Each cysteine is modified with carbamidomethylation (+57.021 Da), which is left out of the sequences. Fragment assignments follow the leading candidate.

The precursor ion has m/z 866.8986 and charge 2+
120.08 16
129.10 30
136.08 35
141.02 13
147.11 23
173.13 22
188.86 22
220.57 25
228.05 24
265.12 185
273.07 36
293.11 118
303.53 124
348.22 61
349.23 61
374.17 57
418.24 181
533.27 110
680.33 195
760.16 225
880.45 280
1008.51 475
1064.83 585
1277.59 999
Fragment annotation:
  418.24 y(4)
  533.27 y(5)
  680.33 y(6)
  880.45 y(8)
  1008.51 y(9)
  293.11 b(2)
  374.17 b(3)-18
  265.12 a(2)
  120.08 Imm-F
  136.08 Imm-Y
Matches: {"EYVDAM(+15.99)QSLFDATAR": "highly likely"}
Modified residues: oxidation on M6
Precursor error: +3.0 ppm
Share of listed intensity explained: 42%
Bond coverage: 6 of 14
Protein's organism: Chlamydomonas reinhardtii
Residues the ladder does not order: E1-Y2, V3-M6, S8-L9, A12-R15

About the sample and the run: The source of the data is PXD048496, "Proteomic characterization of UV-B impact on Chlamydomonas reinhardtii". Sample species: Chlamydomonas reinhardtii. Experimental condition: material: cells, membrane-enriched pellet; treatment: control (UV-B blocked); time: 16 h; medium: High Salt Medium. The proteins had been digested by trypsin. Source instrument: Q Exactive HF.